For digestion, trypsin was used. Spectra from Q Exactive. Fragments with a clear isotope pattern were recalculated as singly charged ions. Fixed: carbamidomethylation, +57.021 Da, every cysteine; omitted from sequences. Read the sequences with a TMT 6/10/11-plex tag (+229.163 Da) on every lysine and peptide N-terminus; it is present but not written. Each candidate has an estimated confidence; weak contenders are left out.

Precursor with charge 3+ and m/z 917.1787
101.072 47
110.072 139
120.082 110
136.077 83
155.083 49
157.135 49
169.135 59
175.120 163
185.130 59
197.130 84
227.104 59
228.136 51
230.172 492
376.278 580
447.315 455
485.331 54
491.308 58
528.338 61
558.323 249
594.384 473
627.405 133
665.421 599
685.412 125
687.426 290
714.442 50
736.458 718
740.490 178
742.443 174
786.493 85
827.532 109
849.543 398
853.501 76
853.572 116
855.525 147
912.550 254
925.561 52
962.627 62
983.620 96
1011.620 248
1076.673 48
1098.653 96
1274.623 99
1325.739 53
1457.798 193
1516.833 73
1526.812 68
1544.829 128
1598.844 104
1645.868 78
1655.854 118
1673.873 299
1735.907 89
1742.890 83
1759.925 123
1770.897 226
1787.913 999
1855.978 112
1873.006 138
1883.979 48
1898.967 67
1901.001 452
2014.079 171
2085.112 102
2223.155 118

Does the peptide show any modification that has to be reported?
No, none.

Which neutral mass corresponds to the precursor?
The neutral mass is 2748.514 Da, from (m/z − 1.00728) × 3.

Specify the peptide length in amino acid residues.
It contains 23 residues.

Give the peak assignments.
immonium F 120.082, internal-AL-CO 157.135, internal-AL 185.130, internal-NL 228.136, cleaved tag 230.172, y_1 376.278, y_2 447.315, b_3 558.323, y_3 594.384, y_4 665.421, y_5 736.458, b_5 742.443, a_6 827.532, y_6 849.543, b_6 855.525, b_7 912.550, y_7 962.627, a_8 983.620, b_8 1011.620, y_8 1076.673, b_9 1098.653, b_12-H2O 1325.739, b_13 1457.798, a_14 1516.833, b_14-H2O 1526.812, b_14 1544.829, a_15 1645.868, b_15-H2O 1655.854, b_15 1673.873, a_16 1759.925, b_16-NH3 1770.897, b_16 1787.913, a_17 1873.006, b_17-NH3 1883.979, b_17 1901.001, b_18 2014.079, b_19 2085.112

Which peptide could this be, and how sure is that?
- RGDALIGVSTSGNSENLLAAFAK (firm, 99%)

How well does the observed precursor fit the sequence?
Using the theoretical m/z of 917.1798, one obtains an error of -1.2 ppm.

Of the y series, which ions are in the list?
y1, y2, y3, y4, y5, y6, y7 and y8.

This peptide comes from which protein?
Putative sedoheptulose 7-phosphate isomerase (gmhA, Q7WXP4), residues 136 to 158.